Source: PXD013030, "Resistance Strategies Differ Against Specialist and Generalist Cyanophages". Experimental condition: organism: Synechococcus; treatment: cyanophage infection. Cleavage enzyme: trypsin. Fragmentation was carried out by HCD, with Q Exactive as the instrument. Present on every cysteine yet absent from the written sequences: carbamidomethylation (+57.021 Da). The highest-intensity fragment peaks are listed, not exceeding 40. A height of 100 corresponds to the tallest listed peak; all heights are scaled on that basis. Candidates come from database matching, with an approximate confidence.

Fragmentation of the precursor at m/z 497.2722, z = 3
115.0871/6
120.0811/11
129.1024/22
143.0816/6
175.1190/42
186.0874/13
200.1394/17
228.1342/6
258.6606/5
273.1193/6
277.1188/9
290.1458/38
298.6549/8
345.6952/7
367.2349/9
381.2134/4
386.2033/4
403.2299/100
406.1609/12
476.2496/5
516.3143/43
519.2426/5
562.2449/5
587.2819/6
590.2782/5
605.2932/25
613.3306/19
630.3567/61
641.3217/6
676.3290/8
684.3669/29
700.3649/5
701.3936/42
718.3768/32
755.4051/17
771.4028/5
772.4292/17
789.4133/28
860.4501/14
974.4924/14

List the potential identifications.
#1 AKFEELAANLIDR | fairly confident, 95%

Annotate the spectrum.
int. AA-CO 115.0871; immonium F 120.0811; int. AA 143.0816; y1 175.1190; int. AN 186.0874; b2 200.1394; int. NL 228.1342; y4(2+) 258.6606; y2-NH3 273.1193; int. FE 277.1188; y2 290.1458; y3-NH3 386.2033; y3 403.2299; int. FEE 406.1609; b4 476.2496; y4 516.3143; int. FEEL 519.2426; b5-H2O 587.2819; b5 605.2932; y5-NH3 613.3306; y5 630.3567; y6-NH3 684.3669; b6-H2O 700.3649; y6 701.3936; b6 718.3768; y7-NH3 755.4051; b7-H2O 771.4028; y7 772.4292; b7 789.4133; b8 860.4501; b9 974.4924